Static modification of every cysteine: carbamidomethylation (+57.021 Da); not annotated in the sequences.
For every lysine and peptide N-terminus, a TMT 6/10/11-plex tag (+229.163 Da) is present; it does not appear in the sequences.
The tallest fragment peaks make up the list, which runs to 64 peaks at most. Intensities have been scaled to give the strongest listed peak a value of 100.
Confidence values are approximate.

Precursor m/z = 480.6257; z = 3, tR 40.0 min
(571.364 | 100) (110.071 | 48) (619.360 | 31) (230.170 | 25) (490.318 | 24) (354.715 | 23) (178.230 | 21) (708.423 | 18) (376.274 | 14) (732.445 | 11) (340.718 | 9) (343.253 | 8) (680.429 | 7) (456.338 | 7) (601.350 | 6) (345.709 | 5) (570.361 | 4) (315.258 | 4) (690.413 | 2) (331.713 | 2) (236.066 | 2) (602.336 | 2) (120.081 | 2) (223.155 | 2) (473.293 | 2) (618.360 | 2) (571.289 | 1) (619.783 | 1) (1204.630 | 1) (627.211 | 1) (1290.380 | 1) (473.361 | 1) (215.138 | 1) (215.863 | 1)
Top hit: LLDHLENK
Posterior probability: 99%
Calculated mass: 1438.8550 Da
Intensity explained: 86%
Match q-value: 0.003
Precursor neutral mass: 1438.855 Da
Peaks accounted for: H immonium at 110.071, intact tag at 230.170, a1 at 315.258, b1 at 343.253, b4-H2O 2+ at 345.709, b4 2+ at 354.715, y1 at 376.274, b2 at 456.338, y2-NH3 at 473.293, y2 at 490.318, b3 at 571.364, y3-H2O at 601.350, y3-NH3 at 602.336, y3 at 619.360, a4 at 680.429, b4-H2O at 690.413, b4 at 708.423, y4 at 732.445

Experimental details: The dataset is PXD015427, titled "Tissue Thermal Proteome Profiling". Source species: Rattus norvegicus. Proteins were proteolysed with trypsin. MS2 spectra: HCD, acquired on Q Exactive.